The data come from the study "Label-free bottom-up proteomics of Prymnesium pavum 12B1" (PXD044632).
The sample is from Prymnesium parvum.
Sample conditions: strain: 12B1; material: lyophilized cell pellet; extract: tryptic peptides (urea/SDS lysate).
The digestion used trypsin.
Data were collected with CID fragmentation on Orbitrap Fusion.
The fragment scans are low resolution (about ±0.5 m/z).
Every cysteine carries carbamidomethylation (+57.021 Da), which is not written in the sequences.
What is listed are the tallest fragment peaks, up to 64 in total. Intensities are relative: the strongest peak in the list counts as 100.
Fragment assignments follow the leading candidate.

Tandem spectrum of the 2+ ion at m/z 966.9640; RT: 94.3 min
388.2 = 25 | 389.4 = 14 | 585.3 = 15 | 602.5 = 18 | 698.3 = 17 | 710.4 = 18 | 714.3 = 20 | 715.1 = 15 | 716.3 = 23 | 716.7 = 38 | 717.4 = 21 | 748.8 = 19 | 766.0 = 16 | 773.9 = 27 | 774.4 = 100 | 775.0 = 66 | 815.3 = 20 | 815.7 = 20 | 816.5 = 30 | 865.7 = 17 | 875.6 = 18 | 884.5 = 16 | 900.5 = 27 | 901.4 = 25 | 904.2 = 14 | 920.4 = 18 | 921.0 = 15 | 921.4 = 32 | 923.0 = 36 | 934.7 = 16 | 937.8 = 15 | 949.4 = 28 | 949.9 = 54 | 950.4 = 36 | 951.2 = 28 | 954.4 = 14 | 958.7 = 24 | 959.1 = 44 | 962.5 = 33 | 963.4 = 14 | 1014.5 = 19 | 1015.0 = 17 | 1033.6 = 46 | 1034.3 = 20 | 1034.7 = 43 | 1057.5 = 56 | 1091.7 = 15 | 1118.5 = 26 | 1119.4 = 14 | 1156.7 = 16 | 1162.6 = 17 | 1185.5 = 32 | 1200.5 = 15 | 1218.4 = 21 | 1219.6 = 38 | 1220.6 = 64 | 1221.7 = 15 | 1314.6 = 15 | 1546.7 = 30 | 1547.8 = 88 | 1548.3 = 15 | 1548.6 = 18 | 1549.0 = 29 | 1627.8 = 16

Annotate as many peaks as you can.
388.2 → y3
602.5 → y5
962.5 → y8
1033.6 → y9
1162.6 → y10
1219.6 → y11
1546.7 → y14
774.4 → y14^2
714.3 → b7
900.5 → b9
1118.5 → b11
698.3 → y6-18
1314.6 → b13-17
1627.8 → b16-17
585.3 → b6 or y5-17
963.4 → y8 iso1
1119.4 → b11 iso1

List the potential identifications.
GEAEPTEGEAFVNTIVNR, 0.99

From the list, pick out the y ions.
y3, y5, y8, y9, y10, y11 and y14.

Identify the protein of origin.
Uncharacterized protein (AB1Y20_009415, A0AB34K0N2), residues 123 to 140.

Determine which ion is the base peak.
The annotation at m/z 774.4 is y14^2, which stands for the last 14 residues (PTEGEAFVNTIVNR), charge 2+.

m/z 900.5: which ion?
At m/z 900.5 the ion is b9, which denotes the first 9 residues (GEAEPTEGE), charge 1+.